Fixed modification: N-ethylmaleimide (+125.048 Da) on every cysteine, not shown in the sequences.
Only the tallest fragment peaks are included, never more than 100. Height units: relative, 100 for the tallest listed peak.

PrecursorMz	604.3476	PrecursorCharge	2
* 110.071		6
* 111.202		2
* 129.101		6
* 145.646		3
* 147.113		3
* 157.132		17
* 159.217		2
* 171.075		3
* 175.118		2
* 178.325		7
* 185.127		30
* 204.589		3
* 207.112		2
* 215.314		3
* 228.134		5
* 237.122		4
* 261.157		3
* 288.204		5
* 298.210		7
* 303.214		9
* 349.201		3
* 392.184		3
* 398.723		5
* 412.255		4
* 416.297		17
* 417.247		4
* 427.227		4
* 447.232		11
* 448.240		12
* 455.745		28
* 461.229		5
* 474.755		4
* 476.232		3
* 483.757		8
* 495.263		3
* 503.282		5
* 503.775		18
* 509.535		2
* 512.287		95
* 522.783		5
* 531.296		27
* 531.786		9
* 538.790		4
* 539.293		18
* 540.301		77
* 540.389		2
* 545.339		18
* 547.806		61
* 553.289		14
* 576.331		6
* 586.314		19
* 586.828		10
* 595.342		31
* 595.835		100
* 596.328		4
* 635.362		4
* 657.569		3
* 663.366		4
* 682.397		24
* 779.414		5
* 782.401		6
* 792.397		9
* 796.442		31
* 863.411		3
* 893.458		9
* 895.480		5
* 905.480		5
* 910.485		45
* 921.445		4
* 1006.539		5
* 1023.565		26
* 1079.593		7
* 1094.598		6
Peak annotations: 110.071 = immonium H, 129.101 = y1-18, 147.113 = y1, 157.132 = a2, 185.127 = b2, 228.134 = int LN, 298.210 = b3, 303.214 = y2, 398.723 = y6(2+), 412.255 = b4, 416.297 = y3, 447.232 = y7-17(2+), 455.745 = y7(2+), 503.282 = y8-18(2+), 503.775 = y8-17(2+), 512.287 = y8(2+), 522.783 = b9-17(2+), 531.296 = b9(2+), 539.293 = y9-17(2+), 545.339 = y4, 547.806 = y9(2+), 595.342 = p-18(2+), 595.835 = p-17(2+), 682.397 = y5, 779.414 = y6-17, 792.397 = b7, 796.442 = y6, 893.458 = y7-17, 905.480 = b8, 910.485 = y7, 1006.539 = y8-17, 1023.565 = y8, 1094.598 = y9
Sequence: LALNNHELRK, probability 99%
Mods: none | Calculated monoisotopic mass: 1206.6833 Da | Share of listed intensity explained: 72% | Bond coverage: 9 of 9 | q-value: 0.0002 | Neutral mass: 1206.681 Da

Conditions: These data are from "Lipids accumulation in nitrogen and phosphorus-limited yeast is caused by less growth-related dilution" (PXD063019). The study covers Yarrowia lipolytica and Rhodotorula toruloides. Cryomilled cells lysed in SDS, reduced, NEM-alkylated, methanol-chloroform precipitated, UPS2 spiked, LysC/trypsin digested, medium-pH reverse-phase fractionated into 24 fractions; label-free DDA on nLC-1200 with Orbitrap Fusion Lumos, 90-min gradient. Sample details: strain: IFO0880; material: cells; method: label-free data-dependent acquisition, Orbitrap Fusion Lumos. The digestion used trypsin. Fragmentation technique: HCD.